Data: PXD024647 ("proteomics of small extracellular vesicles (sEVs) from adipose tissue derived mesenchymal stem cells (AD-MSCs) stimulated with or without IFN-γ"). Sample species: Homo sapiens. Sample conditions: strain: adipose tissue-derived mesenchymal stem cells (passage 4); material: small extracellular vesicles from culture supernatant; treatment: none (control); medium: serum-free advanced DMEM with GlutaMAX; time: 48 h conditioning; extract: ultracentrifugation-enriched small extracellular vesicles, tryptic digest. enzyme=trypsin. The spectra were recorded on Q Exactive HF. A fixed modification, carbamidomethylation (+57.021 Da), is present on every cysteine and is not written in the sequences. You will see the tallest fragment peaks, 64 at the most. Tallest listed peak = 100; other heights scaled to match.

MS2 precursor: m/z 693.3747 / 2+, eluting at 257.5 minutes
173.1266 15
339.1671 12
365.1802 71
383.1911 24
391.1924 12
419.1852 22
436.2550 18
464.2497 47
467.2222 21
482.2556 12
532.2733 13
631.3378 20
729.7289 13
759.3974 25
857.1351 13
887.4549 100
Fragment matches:
887.4549  y7
759.3974  y6
383.1911  b4-NH3
419.1852  y3
631.3378  y5
532.2733  y4
482.2556  b5-NH3
Proposed peptide: QLGTVQQVIS(fo)ER
How sure: very low
Other candidates: none close
Neutral mass: 1384.735 Da